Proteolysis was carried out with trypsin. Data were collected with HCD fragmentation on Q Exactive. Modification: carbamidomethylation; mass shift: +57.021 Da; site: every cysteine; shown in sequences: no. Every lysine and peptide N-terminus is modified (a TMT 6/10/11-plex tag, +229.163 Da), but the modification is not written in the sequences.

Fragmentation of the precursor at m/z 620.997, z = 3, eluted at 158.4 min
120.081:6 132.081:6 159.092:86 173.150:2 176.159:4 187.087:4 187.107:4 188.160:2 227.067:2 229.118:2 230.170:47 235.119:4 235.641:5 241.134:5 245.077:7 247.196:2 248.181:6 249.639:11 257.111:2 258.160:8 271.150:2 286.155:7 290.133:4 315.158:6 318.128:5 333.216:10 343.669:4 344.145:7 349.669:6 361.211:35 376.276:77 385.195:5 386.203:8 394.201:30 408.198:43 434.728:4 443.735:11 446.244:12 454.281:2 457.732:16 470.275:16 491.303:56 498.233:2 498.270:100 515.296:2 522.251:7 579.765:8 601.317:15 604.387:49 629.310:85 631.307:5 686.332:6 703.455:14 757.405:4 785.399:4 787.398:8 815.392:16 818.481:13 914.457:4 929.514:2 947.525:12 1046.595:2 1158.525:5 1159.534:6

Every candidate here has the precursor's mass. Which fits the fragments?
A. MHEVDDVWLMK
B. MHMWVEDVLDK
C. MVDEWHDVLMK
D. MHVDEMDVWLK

Option B.

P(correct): 99%
Assignments: 498.270 is b2, 159.092 is W immonium, 629.310 is b3, 376.276 is y1, 491.303 is y2, 604.387 is y3, 230.170 is intact tag, 408.198 is b4(2+), 361.211 is b1, 815.392 is b4, 457.732 is b5(2+), 470.275 is a2, 601.317 is a3, 703.455 is y4, 818.481 is y5, 947.525 is y6, 249.639 is b2(2+), 333.216 is a1, 579.765 is b7(2+), 258.160 is internal WV-CO, 787.398 is a4, 522.251 is b6(2+), 286.155 is internal WV, 344.145 is internal VED, 245.077 is internal ED, 1159.534 is b7 iso1, 315.158 is b3(2+), 318.128 is internal MW, 1158.525 is b7, 290.133 is internal MW-CO, 914.457 is b5, 1046.595 is y7, 229.118 is internal VE, 929.514 is y6-H2O, 227.067 is internal ED-H2O